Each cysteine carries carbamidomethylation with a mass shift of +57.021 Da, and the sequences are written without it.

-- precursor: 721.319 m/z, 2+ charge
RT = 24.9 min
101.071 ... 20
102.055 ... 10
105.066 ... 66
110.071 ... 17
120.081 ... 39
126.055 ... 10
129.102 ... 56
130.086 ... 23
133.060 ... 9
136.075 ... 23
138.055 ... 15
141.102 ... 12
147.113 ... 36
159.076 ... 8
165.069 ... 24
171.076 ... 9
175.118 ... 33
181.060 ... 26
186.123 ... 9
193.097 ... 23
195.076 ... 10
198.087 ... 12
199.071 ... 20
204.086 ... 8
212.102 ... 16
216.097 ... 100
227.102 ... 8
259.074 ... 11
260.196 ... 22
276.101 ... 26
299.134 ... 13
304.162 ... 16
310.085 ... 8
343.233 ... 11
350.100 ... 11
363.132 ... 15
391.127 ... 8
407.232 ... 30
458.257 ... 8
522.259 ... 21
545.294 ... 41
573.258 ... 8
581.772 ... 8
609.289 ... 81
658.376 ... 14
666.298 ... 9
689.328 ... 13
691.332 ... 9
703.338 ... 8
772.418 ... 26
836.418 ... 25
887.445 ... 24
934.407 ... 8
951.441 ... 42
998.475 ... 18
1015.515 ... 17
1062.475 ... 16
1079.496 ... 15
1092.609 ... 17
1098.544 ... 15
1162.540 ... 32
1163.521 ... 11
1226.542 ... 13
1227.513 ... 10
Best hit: SQM(+15.99)QDNISDM(+15.99)LK 99%
Cleavages seen: 9 of 11
Organism: Phaeodactylum tricornutum
Neutral mass: 1440.623 Da
Peak annotations: 101.07 is imm. Q; 129.10 is y1-H2O; 130.09 is y1-NH3; 147.11 is y1; 198.09 is b2-H2O; 199.07 is b2-NH3; 216.10 is b2; 260.20 is y2; 299.13 is b3-CH4SO; 343.23 is y3-CH4SO; 350.10 is int(SDM(+15.99)); 363.13 is b3; 391.13 is int(M(+15.99)QD); 407.23 is y3; 458.26 is y4-CH4SO; 522.26 is y4; 545.29 is y5-CH4SO; 609.29 is y5; 658.38 is y6-CH4SO; 772.42 is y7-CH4SO; 836.42 is y7; 887.45 is y8-CH4SO; 951.44 is y8; 1062.48 is y9-NH3; 1079.50 is y9; 1162.54 is y10-CH4SO; 1226.54 is y10

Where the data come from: Sample origin: Phaeodactylum tricornutum. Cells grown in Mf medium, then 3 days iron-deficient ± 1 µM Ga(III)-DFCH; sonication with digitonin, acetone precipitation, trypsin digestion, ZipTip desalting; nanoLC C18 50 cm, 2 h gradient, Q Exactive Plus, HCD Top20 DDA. Sample details: material: cells. The proteins were cleaved with trypsin. The mass spectrometer was Q Exactive Plus.